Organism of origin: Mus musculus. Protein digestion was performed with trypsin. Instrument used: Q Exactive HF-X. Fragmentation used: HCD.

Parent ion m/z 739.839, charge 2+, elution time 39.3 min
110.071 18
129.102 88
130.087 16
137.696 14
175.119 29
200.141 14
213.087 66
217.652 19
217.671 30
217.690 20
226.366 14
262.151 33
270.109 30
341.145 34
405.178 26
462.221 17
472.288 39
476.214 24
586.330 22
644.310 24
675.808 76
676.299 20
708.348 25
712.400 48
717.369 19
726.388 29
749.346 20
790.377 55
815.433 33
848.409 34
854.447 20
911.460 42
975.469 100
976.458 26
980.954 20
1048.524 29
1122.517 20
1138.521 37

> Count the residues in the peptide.
It has 14 residues.

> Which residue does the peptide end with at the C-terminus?
R, arginine.

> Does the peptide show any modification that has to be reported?
Yep: oxidation on M9.

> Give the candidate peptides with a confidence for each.
AGPDYGQGM[Oxidation]NPISR
Confidence: 0.99

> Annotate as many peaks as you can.
m/z 175.119: y1
m/z 262.151: y2
m/z 472.288: y4
m/z 586.330: y5
m/z 790.377: y7
m/z 975.469: y9
m/z 1138.521: y10
m/z 675.808: y12 2+
m/z 341.145: b4
m/z 726.388: y7-CH4SO
m/z 854.447: y8-CH4SO
m/z 270.109: GPD internal

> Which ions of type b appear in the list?
b4.

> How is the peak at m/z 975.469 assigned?
The m/z 975.469 peak is y9, meaning the last 9 residues (GQGMNPISR), charge 1+.

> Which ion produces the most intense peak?
That peak, m/z 975.469, is y9: the last 9 residues (GQGMNPISR), charge 1+.